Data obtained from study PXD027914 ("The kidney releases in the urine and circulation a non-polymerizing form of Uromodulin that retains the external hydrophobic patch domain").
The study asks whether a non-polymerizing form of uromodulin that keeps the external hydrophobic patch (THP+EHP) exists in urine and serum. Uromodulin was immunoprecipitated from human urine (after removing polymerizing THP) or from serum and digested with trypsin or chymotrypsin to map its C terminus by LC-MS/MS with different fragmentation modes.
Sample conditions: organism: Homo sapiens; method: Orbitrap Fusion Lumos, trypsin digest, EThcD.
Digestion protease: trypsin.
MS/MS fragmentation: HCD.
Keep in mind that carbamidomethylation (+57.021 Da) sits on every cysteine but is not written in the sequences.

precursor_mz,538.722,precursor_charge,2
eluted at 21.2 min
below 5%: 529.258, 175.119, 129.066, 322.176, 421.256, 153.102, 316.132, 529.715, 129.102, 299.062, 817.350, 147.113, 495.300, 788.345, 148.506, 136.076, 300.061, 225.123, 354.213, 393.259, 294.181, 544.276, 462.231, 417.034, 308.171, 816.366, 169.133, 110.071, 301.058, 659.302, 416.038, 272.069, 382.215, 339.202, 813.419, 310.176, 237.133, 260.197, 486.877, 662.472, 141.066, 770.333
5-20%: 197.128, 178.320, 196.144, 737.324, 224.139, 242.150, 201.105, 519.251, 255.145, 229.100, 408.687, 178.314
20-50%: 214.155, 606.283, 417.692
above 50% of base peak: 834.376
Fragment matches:
147.113: y1 +K
294.181: y2 +F
544.276: y4 +SY
659.302: y5 +D
788.345: y6 +E
129.102: y1-H2O
770.333: y6-H2O
272.069: b2-NH3
529.715: prec-H2O++
136.076: immonium Y
Best hit: QCEDSYFK (confidence 85%)
Mods: only the fixed ones | Calculated monoisotopic mass: 1075.4281 Da | Intensity explained: 5% | Residues the ladder does not order: Q1-C2, S5-Y6